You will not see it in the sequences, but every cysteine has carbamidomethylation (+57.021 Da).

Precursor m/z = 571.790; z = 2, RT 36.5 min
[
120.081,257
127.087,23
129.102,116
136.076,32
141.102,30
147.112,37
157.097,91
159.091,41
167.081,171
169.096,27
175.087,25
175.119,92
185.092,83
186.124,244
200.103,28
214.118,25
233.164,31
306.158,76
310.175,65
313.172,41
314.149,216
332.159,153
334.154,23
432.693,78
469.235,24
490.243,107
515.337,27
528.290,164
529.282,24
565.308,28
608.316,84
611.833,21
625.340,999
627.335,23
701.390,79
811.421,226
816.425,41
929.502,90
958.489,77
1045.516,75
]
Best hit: PSFWPPNAAR
Estimated confidence: 0.99
PTMs: none | Bonds covered: 6 of 9 | Protein: Fumarate hydratase, mitochondrial (FH, P07954) | Observed mass: 1141.565 Da | Residues whose order the peaks leave open: P6-A9
Marked peaks:
175.119  y1
528.290  y5
625.340  y6
313.172  y6²⁺
811.421  y7
958.489  y8
1045.516  y9
185.092  b2
332.159  b3
608.316  y6-NH3
167.081  b2-H2O
314.149  b3-H2O
157.097  a2
306.158  int(FW-CO)
334.154  int(FW)
120.081  imm(F)
159.091  imm(W)

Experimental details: The sample derives from Homo sapiens. Note that fragmentation was by HCD.